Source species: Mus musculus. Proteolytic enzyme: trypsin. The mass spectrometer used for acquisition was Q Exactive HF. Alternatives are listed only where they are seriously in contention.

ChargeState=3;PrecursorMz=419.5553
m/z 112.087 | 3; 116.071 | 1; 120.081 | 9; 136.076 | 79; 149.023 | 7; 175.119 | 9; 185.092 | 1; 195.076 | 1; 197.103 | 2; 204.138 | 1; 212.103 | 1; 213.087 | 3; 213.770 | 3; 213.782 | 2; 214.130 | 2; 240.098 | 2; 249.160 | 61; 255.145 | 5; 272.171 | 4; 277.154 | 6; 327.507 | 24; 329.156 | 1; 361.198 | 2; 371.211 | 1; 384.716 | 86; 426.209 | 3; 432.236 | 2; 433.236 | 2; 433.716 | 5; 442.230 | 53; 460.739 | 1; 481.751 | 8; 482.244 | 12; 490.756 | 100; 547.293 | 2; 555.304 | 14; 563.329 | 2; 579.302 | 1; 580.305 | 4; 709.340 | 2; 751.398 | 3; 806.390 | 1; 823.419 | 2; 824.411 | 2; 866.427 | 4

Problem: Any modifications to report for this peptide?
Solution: Yes, the peptide has deamidation on N4.

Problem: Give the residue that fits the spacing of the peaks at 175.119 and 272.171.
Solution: Spacing 97.052 -> proline (P), residue mass 97.053.

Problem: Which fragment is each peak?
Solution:
112.087 → immonium R-NH3
136.076 → immonium Y
175.119 → y(1)
185.092 → internal PN[Deamidated]-CO
213.087 → internal PN[Deamidated]
214.130 → internal GR
249.160 → a(2)
255.145 → y(2)-NH3
272.171 → y(2)
277.154 → b(2)
327.507 → y(8) 3+
329.156 → internal N[Deamidated]GR
384.716 → y(6) 2+
426.209 → internal PN[Deamidated]GR
433.716 → y(7)-NH3 2+
442.230 → y(7) 2+
482.244 → y(8)-NH3 2+
490.756 → y(8) 2+
547.293 → y(9) 2+
555.304 → y(4)
709.340 → internal PN[Deamidated]GRPW
751.398 → y(6)-NH3
866.427 → y(7)-NH3

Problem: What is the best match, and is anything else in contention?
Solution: YIPN[Deamidated]GRPWPR
Confidence: 0.99
Other contenders: n/a